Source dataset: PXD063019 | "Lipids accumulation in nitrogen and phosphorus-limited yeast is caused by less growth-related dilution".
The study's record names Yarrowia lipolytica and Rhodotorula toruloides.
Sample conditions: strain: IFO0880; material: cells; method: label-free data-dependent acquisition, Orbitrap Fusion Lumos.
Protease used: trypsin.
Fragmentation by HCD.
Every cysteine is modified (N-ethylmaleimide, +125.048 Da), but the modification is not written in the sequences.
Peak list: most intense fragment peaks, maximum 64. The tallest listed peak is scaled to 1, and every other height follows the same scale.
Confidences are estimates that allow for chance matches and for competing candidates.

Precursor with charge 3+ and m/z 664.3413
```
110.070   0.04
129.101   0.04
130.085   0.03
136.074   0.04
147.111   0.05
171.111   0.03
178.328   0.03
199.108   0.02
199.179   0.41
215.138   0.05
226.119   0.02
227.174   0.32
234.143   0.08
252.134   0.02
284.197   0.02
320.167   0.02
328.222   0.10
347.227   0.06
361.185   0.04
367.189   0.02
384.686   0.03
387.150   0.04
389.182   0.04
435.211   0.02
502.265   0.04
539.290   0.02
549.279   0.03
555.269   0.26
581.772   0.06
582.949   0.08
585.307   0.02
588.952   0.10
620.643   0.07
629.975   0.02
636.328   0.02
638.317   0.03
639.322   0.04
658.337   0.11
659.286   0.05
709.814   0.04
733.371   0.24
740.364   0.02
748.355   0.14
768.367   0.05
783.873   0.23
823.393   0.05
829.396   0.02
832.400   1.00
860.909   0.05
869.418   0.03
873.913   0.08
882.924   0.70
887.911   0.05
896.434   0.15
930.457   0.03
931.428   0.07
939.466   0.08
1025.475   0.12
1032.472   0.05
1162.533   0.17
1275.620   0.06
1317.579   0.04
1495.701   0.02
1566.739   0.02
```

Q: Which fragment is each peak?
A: y1 = 147.111; y2 = 234.143; y3 = 347.227; y7 = 733.371; y7^2 = 367.189; y8 = 896.434; y9 = 1025.475; y10 = 1162.533; y10^2 = 581.772; y11 = 1275.620; y11^2 = 638.317; y13 = 1495.701; y13^2 = 748.355; y14 = 1566.739; y14^2 = 783.873; y15^2 = 832.400; y15^3 = 555.269; y16^2 = 882.924; y16^3 = 588.952; y17^2 = 939.466; b2 = 227.174; b3 = 328.222; y1-18 = 129.101; y1-17 = 130.085; y15-18^2 = 823.393; y16-18^2 = 873.913; y17-18^2 = 930.457; b10-18^2 = 539.290; a2 = 199.179; precursor-18^3 = 658.337; internal-TP-28 = 171.111; internal-TP = 199.108; internal-LT = 215.138; internal-PAG = 226.119; internal-PSSD = 387.150; internal-PAGY = 389.182; internal-PAGYL = 502.265; internal-PAGYLH = 639.322; imm(H) = 110.070; imm(Y) = 136.074

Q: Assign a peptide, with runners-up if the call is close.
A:
#1 ILTPAGYLHEYPSSDLSK: 0.99